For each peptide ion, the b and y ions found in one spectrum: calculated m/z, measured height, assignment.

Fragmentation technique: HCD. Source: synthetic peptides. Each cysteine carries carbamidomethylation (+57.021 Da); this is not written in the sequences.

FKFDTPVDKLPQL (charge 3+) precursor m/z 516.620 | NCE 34
<pre>
  132.1019/35 y1
  260.1605/6 y2
  269.6367/1 b4++
  276.1707/24 b2
  320.1605/6 b5++
  357.2133/100 y3
  368.6869/23 b6++
  423.2391/9 b3
  455.2738/10 y8++
  470.2973/7 y4
  538.2660/10 b4
  596.3240/7 b10++
  598.3923/4 y5
  639.3137/35 b5
  644.8505/3 b11++
  713.4192/23 y6
  736.3665/4 b6
  812.4876/6 y7
  835.4349/2 b7
  909.5404/2 y8
  950.4618/3 b8
  1078.5568/3 b9
  1191.6409/4 b10
</pre>

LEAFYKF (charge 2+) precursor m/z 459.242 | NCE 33
<pre>
  166.0863/27 y1
  243.1339/78 b2
  294.1812/100 y2
  302.6601/3 y4++
  314.1711/18 b3
  457.2445/37 y3
  604.3130/16 y4
  675.3501/46 y5
  804.3926/20 y6
</pre>

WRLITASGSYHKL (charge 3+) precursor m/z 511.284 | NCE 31
<pre>
  132.1019/20 y1
  260.1969/27 y2
  280.6632/9 y4++
  285.1815/4 b4++
  324.1792/16 y5++
  335.7054/24 b5++
  343.1877/11 b2
  352.6899/36 y6++
  371.2239/11 b6++
  396.2060/96 y7++
  397.2558/32 y3
  414.7400/7 b7++
  431.7245/18 y8++
  456.2718/24 b3
  482.2484/10 y9++
  560.3191/23 y4
  569.3558/63 b4
  636.8278/4 b11++
  647.3511/29 y5
  670.4035/74 b5
  673.3830/5 y12++
  700.8753/24 b12++
  704.3726/78 y6
  741.4406/75 b6
  791.4046/100 y7
  828.4727/14 b7
  862.4418/35 y8
  885.4941/11 b8
  963.4894/9 y9
  972.5261/4 b9
  1135.5895/5 b10
</pre>

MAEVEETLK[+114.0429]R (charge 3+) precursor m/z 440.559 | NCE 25
<pre>
  175.1190/36 y1
  203.0849/55 b2
  265.6741/14 y3++
  316.1979/19 y4++
  332.1275/41 b3
  417.2568/87 y2
  445.2405/7 y6++
  494.7747/38 y7++
  530.3409/77 y3
  559.2960/22 y8++
  560.2385/20 b5
  594.8146/64 y9++
  631.3886/100 y4
  689.2811/8 b6
  760.4312/77 y5
  790.3287/8 b7
  889.4738/79 y6
  988.5422/29 y7
</pre>

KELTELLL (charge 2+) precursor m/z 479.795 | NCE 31
<pre>
  132.1019/60 y1
  245.1860/27 y2
  371.2289/19 b3
  601.3192/48 b5
  714.4033/100 b6
  827.4873/33 b7
</pre>

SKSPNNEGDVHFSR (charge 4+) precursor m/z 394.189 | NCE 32
<pre>
  175.1190/16 y1
  216.1343/29 b2
  257.6346/2 b5++
  262.1510/26 y2
  273.6428/81 y4++
  303.1663/22 b3
  323.1770/39 y5++
  380.6905/13 y6++
  400.2191/6 b4
  409.2194/100 y3
  473.7225/6 y8++
  514.2620/7 b5
  530.7440/2 y9++
  546.2783/61 y4
  628.3049/5 b6
  645.3467/18 y5
  760.3737/5 y6
  817.3951/12 y7
  946.4377/2 y8
</pre>

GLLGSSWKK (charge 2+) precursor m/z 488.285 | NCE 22
<pre>
  147.1128/10 y1
  171.1128/32 b2
  275.2078/3 y2
  284.1969/15 b3
  341.2183/3 b4
  346.6899/3 y6++
  403.2320/100 y7++
  428.2504/1 b5
  459.7740/6 y8++
  461.2871/2 y3
  548.3191/4 y4
  635.3511/7 y5
  692.3726/51 y6
  701.3617/1 b7
  805.4567/31 y7
  829.4567/3 b8
</pre>

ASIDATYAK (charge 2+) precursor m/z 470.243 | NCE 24
<pre>
  147.1128/5 y1
  159.0764/25 b2
  218.1499/4 y2
  272.1605/2 b3
  381.2133/4 y3
  387.1874/5 b4
  391.2082/30 y7++
  434.7242/7 y8++
  458.2245/1 b5
  482.2609/7 y4
  553.2980/23 y5
  668.3250/100 y6
  781.4091/54 y7
  868.4411/17 y8
</pre>

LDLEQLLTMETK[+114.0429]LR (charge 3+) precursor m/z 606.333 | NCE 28
<pre>
  175.1190/15 y1
  229.1183/51 b2
  288.2030/22 y2
  342.2024/16 b3
  446.2395/32 y6++
  496.7633/17 y7++
  530.3409/16 y3
  599.3035/18 b5
  631.3886/40 y4
  712.3876/34 b6
  738.3979/28 y11++
  760.4312/71 y5
  794.9400/38 y12++
  852.4535/25 y13++
  891.4717/38 y6
  926.5193/12 b8
  992.5193/100 y7
  1105.6034/34 y8
  1218.6875/15 y9
</pre>